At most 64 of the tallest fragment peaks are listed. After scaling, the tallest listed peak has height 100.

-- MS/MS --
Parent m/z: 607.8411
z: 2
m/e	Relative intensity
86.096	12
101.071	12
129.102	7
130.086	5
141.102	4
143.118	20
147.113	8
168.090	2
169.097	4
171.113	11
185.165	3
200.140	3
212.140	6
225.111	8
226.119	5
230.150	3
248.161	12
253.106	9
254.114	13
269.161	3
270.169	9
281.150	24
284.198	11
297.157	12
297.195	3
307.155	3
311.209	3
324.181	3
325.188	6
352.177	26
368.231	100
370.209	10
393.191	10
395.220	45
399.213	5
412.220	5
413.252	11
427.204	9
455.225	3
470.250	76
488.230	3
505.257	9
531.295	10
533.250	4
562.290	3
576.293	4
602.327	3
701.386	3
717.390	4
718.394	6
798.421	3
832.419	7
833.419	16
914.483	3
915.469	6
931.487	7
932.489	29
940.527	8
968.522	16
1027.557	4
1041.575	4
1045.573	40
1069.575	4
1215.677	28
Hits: {"GLLVDRPSETK": "99%"}
Modified residues: none
Chemical formula: C52H91N15O18
Backbone bonds with an ion: 7 of 10
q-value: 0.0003
From protein: Apoptotic chromatin condensation inducer in the nucleus (ACIN1, Q9UKV3)
Residues: 1097-1107
Species: Homo sapiens
Observed mass: 1213.668 Da
Peak labels: immonium L/I = 86.096, y1-H2O = 129.102, y1-NH3 = 130.086, a2 = 143.118, y1 = 147.113, b2 = 171.113, y2-H2O = 230.150, y2 = 248.161, y5++ = 281.150, b3 = 284.198, y6 = 717.390, y7 = 832.419, y8 = 931.487

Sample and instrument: organism=Homo sapiens. Experimental condition: strain: HEK293T; material: cells; treatment: insulin; dose: 100 nM; time: 30 min; extract: anti-FLAG immunoprecipitation. The digestion used trypsin. The experiment used Orbitrap Fusion Lumos as its mass spectrometer. Fragment peaks have been charge-reduced to 1+ wherever their charge could be determined.